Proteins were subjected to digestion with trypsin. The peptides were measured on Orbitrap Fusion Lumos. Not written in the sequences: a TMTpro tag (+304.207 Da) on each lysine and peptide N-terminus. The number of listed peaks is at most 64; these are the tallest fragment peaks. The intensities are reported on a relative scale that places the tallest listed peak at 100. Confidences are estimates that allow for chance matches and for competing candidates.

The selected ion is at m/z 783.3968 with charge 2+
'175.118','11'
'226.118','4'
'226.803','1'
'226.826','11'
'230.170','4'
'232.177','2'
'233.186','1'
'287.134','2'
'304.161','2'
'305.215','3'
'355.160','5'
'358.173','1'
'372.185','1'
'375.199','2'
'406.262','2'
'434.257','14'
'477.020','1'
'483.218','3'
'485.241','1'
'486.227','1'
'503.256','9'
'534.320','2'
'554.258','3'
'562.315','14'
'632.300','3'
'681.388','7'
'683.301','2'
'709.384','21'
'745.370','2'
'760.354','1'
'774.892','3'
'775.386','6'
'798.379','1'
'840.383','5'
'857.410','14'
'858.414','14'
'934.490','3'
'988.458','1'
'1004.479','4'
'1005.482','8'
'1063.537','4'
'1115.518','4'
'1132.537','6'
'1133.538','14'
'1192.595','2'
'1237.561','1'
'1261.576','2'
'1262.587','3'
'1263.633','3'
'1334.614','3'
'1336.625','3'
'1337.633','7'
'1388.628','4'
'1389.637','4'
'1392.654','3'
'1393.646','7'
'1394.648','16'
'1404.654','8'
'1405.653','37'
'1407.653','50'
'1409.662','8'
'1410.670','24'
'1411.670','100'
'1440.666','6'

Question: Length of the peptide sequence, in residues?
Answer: Residues: 10.

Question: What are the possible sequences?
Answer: EQFPQEQAER
Certainty: 99%

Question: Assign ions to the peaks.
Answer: y1 (175.12), y2-NH3 (287.13), y2 (304.16), whole tag (305.22), int. PQE (355.16), y3-NH3 (358.17), y3 (375.20), a1 (406.26), b1 (434.26), int. PQEQ (483.22), y4-H2O (485.24), y4-NH3 (486.23), y4 (503.26), a2 (534.32), int. PQEQA (554.26), b2 (562.32), y5 (632.30), a3 (681.39), int. PQEQAE (683.30), b3 (709.38), y6 (760.35), y7-NH3 (840.38), y7 (857.41), y7 M+1 (858.41), b5 (934.49), y8 (1004.48), b6 (1063.54), y9-NH3 (1115.52), y9 (1132.54)

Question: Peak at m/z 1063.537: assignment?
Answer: For m/z 1063.537, the assignment is b6: the first 6 residues (EQFPQE), charge 1+.

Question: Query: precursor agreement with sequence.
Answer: Error in ppm: -1.0 (calculated m/z 783.3976).

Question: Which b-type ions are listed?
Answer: b1, b2, b3, b5 and b6.

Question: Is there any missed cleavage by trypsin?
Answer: No missed sites.